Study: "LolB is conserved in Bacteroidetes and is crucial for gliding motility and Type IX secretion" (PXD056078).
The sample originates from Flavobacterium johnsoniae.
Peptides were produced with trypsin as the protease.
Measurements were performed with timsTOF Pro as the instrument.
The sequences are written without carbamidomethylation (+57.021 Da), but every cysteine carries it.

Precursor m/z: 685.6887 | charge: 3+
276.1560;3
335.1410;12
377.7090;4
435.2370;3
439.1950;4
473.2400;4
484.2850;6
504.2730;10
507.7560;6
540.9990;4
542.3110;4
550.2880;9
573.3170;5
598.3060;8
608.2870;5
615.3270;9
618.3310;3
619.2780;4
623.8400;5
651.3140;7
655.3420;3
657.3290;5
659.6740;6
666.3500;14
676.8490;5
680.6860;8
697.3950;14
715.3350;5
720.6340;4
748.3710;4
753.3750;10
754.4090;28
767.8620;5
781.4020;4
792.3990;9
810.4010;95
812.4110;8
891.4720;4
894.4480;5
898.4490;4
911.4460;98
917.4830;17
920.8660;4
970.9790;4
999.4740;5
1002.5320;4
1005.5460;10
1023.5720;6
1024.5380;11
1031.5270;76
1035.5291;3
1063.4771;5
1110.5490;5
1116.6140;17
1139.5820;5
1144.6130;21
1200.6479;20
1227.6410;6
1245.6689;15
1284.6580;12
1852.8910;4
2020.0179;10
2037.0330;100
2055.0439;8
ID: GKLANNVGYNLTGSYLNEK - very high
PTMs: none
Share of listed intensity explained: 59%
Protein: TonB-dependent receptor (Fjoh_2248, A5FHN6)
Organism: Flavobacterium johnsoniae
Neutral mass: 2054.044 Da
Fragment ions: 276.1560 = y2; 666.3500 = y5; 753.3750 = y6; 810.4010 = y7; 911.4460 = y8; 1024.5380 = y9; 651.3140 = y11^2+; 484.2850 = b5; 697.3950 = b7; 754.4090 = b8; 377.7090 = b8^2+; 917.4830 = b9; 1031.5270 = b10; 1144.6130 = b11; 1245.6689 = b12; 792.3990 = y7-18; 1852.8910 = y17-17; 507.7560 = b10-17^2+; 1227.6410 = b12-18; 1284.6580 = b13-18; 1116.6140 = a11; 2055.0439 = precursor